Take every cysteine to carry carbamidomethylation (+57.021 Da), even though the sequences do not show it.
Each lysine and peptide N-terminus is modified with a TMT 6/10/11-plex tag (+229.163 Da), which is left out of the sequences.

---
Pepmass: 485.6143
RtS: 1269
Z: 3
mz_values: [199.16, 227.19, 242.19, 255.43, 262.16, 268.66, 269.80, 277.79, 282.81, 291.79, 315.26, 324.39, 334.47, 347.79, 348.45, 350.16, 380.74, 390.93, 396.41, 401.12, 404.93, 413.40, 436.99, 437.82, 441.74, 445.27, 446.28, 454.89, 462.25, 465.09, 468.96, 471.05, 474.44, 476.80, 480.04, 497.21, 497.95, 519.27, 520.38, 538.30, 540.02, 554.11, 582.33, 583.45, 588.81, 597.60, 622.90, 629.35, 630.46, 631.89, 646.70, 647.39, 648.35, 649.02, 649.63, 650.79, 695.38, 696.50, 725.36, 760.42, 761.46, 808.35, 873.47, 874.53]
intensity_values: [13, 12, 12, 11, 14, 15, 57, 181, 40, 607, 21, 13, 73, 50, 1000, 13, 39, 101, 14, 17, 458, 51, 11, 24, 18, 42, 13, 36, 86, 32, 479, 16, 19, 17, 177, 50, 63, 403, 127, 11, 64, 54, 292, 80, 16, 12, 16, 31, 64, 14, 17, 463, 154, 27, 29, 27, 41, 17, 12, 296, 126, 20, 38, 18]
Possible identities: {"GGTHLLQGLSSR": "confident"}
Modifications: only the fixed ones
Calculated monoisotopic mass: 1453.8204 Da
Matched intensity: 75%
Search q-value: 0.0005
From protein: Ubiquitin thioesterase OTU1 (Yod1, Q8CB27)
Position in protein: 50-61
Organism: Mus musculus
Observed mass: 1453.821 Da
Residues the ladder does not order: G1-H4, L9-R12
Ions assigned: y4 at 462.25; y5 at 519.27; y6 at 647.39; y7 at 760.42; y7++ at 380.74; y8 at 873.47; b4 at 582.33; b4++ at 291.79; b5 at 695.38; b5++ at 348.45; b6 at 808.35; b6++ at 404.93; b7++ at 468.96; y6-H2O at 629.35; y6-H2O++ at 315.26; y5 iso1 at 520.38; b4 iso1 at 583.45; y6 iso1 at 648.35; b5 iso1 at 696.50; y7 iso1 at 761.46; y8 iso1 at 874.53

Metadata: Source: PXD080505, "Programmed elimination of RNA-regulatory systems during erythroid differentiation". Organisms in this study: Homo sapiens and Mus musculus. Digest: trypsin. The spectra were recorded with CID fragmentation. MS2 resolution: low (0.5 m/z tolerance).